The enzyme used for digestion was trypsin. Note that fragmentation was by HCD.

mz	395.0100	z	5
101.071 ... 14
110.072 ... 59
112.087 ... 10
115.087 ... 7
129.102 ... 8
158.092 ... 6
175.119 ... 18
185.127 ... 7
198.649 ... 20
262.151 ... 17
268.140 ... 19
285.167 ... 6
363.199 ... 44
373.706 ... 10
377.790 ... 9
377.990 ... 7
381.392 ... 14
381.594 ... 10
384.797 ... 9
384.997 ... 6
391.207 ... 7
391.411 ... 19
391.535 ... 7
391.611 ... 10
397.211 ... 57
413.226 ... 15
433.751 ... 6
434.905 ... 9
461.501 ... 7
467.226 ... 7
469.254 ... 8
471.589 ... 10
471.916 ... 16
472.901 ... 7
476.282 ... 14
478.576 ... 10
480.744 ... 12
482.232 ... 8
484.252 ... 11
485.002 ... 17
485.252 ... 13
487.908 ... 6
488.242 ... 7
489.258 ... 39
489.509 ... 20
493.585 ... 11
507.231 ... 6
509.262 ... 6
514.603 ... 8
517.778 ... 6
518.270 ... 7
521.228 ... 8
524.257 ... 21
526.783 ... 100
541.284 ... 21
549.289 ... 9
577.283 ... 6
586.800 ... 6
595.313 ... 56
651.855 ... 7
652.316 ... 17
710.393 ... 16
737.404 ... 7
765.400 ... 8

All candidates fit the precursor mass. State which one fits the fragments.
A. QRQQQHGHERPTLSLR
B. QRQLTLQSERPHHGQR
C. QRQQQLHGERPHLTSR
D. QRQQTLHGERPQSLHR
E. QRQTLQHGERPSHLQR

C

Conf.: very likely, 90%
Peak identities: 101.07 = a1, 110.07 = immonium H, 112.09 = immonium R-NH3, 158.09 = y1-NH3, 175.12 = y1, 262.15 = y2, 268.14 = b2-NH3, 285.17 = b2, 363.20 = y3, 391.41 = parent-H2O^5+, 391.61 = parent-NH3^5+, 397.21 = y10^3+, 413.23 = b3, 433.75 = y7^2+, 434.91 = y11^3+, 476.28 = y4, 517.78 = y9-H2O^2+, 518.27 = y9-NH3^2+, 524.26 = b4-NH3, 526.78 = y9^2+, 541.28 = b4, 586.80 = y10-NH3^2+, 595.31 = y10^2+, 651.86 = y11^2+, 652.32 = b5-NH3, 710.39 = y6, 765.40 = b6-NH3